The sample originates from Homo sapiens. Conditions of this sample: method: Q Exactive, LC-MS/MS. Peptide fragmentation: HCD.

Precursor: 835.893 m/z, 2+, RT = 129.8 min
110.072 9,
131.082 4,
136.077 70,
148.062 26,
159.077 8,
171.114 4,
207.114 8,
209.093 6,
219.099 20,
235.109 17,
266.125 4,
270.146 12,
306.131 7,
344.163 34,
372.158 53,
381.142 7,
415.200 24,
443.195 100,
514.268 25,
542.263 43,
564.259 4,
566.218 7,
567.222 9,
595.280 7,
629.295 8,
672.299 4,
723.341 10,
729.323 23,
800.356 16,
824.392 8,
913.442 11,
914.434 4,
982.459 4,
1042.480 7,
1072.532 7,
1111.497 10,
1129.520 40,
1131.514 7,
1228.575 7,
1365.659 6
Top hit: [Gln->pyro-Glu]-QPYAVSELAGHQTSAE
Assignment confidence: 99%
Molecular formula: C72H107N19O27 | Calculated mass: 1669.7584 Da | Intensity explained: 87% | Source protein: Large ribosomal subunit protein uL4 (RPL4, P36578) | Protein positions: 50-65 | Protein's organism: Homo sapiens | Precursor neutral mass: 1669.771 Da
Peak assignments: 110.072 [Imm-H] | 131.082 [int. SA-28] | 136.077 [Imm-Y] | 148.062 [y(1)] | 159.077 [int. SA] | 171.114 [int. AV] | 207.114 [int. YA-28] | 209.093 [b(2)] | 219.099 [y(2)] | 235.109 [int. YA] | 266.125 [int. HQ] | 306.131 [y(3)] | 344.163 [a(3)] | 372.158 [b(3)] | 415.200 [a(4)] | 443.195 [b(4)] | 514.268 [a(5)] | 542.263 [b(5)] | 629.295 [b(6)] | 672.299 [y(6)] | 723.341 [y(14)-17(2+)] | 729.323 [y(7)] | 800.356 [y(8)] | 913.442 [y(9)] | 982.459 [b(10)-17] | 1042.480 [y(10)] | 1129.520 [y(11)] | 1365.659 [b(13)]